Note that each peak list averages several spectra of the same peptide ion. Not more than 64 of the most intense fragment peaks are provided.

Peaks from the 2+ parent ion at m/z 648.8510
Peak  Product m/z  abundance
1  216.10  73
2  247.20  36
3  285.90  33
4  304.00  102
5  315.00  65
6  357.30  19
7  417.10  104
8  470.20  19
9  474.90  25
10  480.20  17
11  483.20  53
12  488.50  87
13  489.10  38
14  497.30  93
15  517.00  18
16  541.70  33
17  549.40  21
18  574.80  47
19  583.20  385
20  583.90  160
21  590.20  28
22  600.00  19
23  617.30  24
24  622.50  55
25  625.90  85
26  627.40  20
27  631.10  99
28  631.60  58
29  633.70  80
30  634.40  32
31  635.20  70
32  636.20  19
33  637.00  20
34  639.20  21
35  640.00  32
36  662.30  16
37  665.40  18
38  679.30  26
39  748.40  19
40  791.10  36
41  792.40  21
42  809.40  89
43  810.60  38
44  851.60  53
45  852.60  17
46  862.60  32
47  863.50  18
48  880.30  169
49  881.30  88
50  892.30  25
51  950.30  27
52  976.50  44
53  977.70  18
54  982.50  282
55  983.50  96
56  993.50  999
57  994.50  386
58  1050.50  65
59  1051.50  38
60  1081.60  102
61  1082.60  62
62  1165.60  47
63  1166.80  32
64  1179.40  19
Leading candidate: TNVPHIFAIGDI
Estimated probability: 0.99
Modified residues: none | Theoretical neutral mass: 1295.6874 Da | Intensity explained: 74% | Source protein: Dihydrolipoyl dehydrogenase (lpdA, P0A9P0) | Protein positions: 303-314 | Species: Escherichia coli
Marked peaks: [(216.10, "b2"), (247.20, "y2"), (304.00, "y3"), (315.00, "b3"), (417.10, "y4"), (488.50, "y5 or b9-H2O++"), (497.30, "b9++"), (549.40, "b5"), (583.20, "b11++"), (617.30, "y6-H2O"), (634.40, "a6"), (635.20, "y6"), (636.20, "y6 isotope"), (640.00, "precursor-H2O++"), (662.30, "b6"), (792.40, "b7-NH3"), (809.40, "b7"), (810.60, "b7 isotope"), (880.30, "b8"), (881.30, "b8 isotope"), (976.50, "b9-NH3"), (982.50, "y9"), (983.50, "y9 isotope"), (993.50, "b9"), (994.50, "b9 isotope"), (1050.50, "b10"), (1051.50, "b10 isotope"), (1081.60, "y10"), (1082.60, "y10 isotope"), (1165.60, "b11")]

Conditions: The material is from Escherichia coli. Dissociation method: CID. Low-resolution MS/MS; allow 0.5 m/z on fragment masses.